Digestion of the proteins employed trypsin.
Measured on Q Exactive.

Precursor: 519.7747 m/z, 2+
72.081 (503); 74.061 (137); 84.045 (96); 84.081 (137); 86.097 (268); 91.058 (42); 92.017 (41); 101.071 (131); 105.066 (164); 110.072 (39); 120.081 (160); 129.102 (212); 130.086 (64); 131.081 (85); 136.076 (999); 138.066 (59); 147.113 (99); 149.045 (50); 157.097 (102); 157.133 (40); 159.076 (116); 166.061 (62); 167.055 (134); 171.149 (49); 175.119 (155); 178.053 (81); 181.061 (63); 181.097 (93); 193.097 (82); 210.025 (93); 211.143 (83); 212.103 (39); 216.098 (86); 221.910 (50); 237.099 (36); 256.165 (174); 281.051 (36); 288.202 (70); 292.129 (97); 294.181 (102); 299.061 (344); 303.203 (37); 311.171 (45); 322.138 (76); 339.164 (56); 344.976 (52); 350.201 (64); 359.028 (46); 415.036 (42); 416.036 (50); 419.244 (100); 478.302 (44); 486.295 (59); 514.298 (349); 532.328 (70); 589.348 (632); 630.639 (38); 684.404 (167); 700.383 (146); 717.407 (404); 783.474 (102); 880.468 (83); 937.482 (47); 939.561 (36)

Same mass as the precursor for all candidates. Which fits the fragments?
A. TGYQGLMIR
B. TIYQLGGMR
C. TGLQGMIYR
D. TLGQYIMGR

Candidate A: TGYQGLMIR.

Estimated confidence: confident, 99%
Assigned peaks: {"74.061": "a1", "84.045": "immonium Q-NH3", "86.097": "immonium L/I", "101.071": "immonium Q", "131.081": "a2", "136.076": "immonium Y", "159.076": "b2", "175.119": "y1", "288.202": "y2", "292.129": "internal-YQ", "322.138": "b3", "419.244": "y3", "532.328": "y4", "589.348": "y5", "700.383": "y6-NH3", "717.407": "y6", "880.468": "y7", "937.482": "y8"}